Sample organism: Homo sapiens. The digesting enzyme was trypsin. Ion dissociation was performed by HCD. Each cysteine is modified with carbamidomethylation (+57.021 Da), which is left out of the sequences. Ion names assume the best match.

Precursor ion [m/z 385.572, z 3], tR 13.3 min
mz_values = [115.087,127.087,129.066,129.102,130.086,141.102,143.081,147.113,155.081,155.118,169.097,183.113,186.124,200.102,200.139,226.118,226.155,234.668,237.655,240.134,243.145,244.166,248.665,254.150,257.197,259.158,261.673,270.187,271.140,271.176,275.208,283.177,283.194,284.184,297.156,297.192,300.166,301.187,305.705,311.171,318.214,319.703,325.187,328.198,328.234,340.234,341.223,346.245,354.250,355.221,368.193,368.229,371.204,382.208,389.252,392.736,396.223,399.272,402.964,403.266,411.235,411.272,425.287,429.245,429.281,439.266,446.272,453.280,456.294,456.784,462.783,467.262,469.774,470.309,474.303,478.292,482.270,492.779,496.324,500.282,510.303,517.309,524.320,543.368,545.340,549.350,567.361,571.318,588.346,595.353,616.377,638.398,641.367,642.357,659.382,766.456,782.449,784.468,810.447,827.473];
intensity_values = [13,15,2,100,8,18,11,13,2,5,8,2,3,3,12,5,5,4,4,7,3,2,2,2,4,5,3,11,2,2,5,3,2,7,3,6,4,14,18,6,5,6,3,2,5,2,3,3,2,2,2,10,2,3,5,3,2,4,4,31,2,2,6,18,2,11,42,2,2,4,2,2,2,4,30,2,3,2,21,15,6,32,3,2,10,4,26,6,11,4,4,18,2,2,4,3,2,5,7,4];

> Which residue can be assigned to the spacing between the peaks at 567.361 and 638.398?
Measured gap 71.037 versus residue mass 71.037: a match to alanine (A).

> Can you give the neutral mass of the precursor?
By the relation M = (m/z − 1.00728) × 3, M is 1153.694 Da.

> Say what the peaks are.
{"147.113": "y1 +K", "318.214": "y2 +K[Carbamyl]", "389.252": "y3 +A", "446.272": "y4 +G", "517.309": "y5 +A", "259.158": "y5^2", "588.346": "y6 +A", "659.382": "y7 +A", "827.473": "y9 +PA", "478.292": "y10^2 +K", "200.139": "b2 +AK", "328.234": "b3 +K", "425.287": "b4 +P", "496.324": "b5 +A", "248.665": "b5^2", "567.361": "b6 +A", "284.184": "b6^2", "638.398": "b7 +A", "319.703": "b7^2", "355.221": "b8^2 +A", "766.456": "b9 +G", "129.102": "y1-18", "130.086": "y1-17", "301.187": "y2-17", "429.245": "y4-17", "500.282": "y5-17", "571.318": "y6-17", "642.357": "y7-17", "810.447": "y9-17", "469.774": "y10-17^2", "183.113": "b2-17", "549.350": "b6-18", "115.087": "AA-28 internal", "129.066": "AG internal", "141.102": "PA-28 internal", "143.081": "AA internal", "169.097": "PA internal", "200.102": "AAG internal", "226.155": "KP internal", "240.134": "PAA internal", "243.145": "AK[Carbamyl] internal", "257.197": "KK internal", "271.140": "AAAG internal", "297.192": "KPA internal", "300.166": "GAK[Carbamyl] internal", "311.171": "PAAA internal", "354.250": "KKP internal", "368.229": "KPAA internal", "371.204": "AGAK[Carbamyl] internal", "382.208": "PAAAA internal"}

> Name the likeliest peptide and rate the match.
AKKPAAAAGAK[Carbamyl]K (prob. 99%)

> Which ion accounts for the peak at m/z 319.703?
That peak, m/z 319.703, is b7^2: the first 7 residues (AKKPAAA), charge 2+.

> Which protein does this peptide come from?
Histone H1.4 (H1-4, P10412), residues 158 to 169.

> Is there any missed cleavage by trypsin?
The missed-cleavage count is 1, with no cut after K2.

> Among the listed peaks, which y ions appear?
y1, y2, y3, y4, y5, y6, y7, y9 and y10.